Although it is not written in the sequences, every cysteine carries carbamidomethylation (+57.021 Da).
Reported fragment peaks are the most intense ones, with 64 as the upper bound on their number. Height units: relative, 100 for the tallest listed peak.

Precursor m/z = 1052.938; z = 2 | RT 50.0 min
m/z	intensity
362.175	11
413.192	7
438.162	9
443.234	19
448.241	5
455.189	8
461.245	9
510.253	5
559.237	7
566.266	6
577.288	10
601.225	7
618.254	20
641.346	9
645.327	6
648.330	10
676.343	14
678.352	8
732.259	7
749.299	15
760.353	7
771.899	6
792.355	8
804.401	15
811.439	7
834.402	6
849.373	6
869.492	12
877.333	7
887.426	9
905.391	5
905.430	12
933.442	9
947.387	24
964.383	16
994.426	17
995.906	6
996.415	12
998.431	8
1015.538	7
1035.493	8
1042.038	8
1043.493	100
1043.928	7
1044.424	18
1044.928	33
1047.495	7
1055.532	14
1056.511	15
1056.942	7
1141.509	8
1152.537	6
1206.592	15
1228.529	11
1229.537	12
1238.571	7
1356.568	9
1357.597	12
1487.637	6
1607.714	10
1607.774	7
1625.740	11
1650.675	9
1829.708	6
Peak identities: {"b_4-NH3": 438.162, "b_4": 455.189, "y_5": 577.288, "b_5-NH3": 601.225, "b_5": 618.254, "y_6": 648.330, "b_6-NH3": 732.259, "b_6": 749.299, "y_8": 834.402, "y_16++": 947.387, "b_8": 964.383, "y_9": 994.426, "y_17++": 995.906, "y_17++ M+1": 996.415, "precursor-H2O++": 1043.928, "precursor-NH3++": 1044.424, "precursor-NH3++ M+1": 1044.928, "y_10": 1141.509, "y_11": 1228.529, "y_11 M+1": 1229.537, "y_12": 1356.568, "y_13": 1487.637, "y_14": 1650.675, "b_16": 1829.708}
First choice: NPNEYMQSFCDAATEATR
ID confidence: 0.99
PTMs: only the fixed ones
Molecular formula: C86H129N25O33S2
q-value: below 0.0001
Precursor neutral mass: 2103.861 Da
Order not shown by the fragments: N3-E4, D11-A12, T14-A16, T17-R18

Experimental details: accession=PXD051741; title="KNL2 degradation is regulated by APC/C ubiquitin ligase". The sample material stems from Arabidopsis thaliana. Digestion of the proteins employed trypsin. Recorded on maXis.